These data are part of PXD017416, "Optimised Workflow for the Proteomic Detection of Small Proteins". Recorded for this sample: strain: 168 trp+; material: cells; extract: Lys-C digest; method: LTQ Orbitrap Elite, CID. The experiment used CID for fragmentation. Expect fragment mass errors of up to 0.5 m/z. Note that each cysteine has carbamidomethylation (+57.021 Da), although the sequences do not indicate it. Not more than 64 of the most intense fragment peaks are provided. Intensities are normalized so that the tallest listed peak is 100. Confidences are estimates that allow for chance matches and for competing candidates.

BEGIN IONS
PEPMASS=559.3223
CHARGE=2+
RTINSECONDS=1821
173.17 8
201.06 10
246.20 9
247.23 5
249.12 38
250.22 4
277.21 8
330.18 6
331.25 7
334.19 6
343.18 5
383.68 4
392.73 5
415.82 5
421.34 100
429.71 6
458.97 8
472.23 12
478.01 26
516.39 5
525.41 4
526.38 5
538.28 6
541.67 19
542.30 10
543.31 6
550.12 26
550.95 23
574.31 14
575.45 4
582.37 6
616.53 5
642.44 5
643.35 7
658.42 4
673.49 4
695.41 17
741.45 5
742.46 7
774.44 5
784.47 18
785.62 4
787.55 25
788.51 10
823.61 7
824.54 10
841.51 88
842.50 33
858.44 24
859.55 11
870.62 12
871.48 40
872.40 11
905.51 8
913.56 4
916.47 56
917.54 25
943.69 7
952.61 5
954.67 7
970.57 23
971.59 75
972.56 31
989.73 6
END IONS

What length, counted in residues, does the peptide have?
10 residues long.

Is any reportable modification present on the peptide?
No, there is none to report.

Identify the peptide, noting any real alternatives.
YLGPAREAIK
Estimated confidence: 0.99
Alternative assignments: -

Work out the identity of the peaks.
331.25 = y3 | 616.53 = y5 | 784.47 = y7 | 392.73 = y7²⁺ | 841.51 = y8 | 421.34 = y8²⁺ | 478.01 = y9²⁺ | 277.21 = b2 | 334.19 = b3 | 658.42 = b6 | 787.55 = b7 | 858.44 = b8 | 971.59 = b9 | 824.54 = y8-NH3 | 249.12 = a2 | 785.62 = y7 13C | 788.51 = b7 13C | 842.50 = y8 13C | 859.55 = b8 13C | 972.56 = b9 13C

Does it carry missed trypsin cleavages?
Number missed: 1, directly after R6.

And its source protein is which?
Probable fructose-bisphosphate aldolase (fbaA, P13243), residues 260 to 269.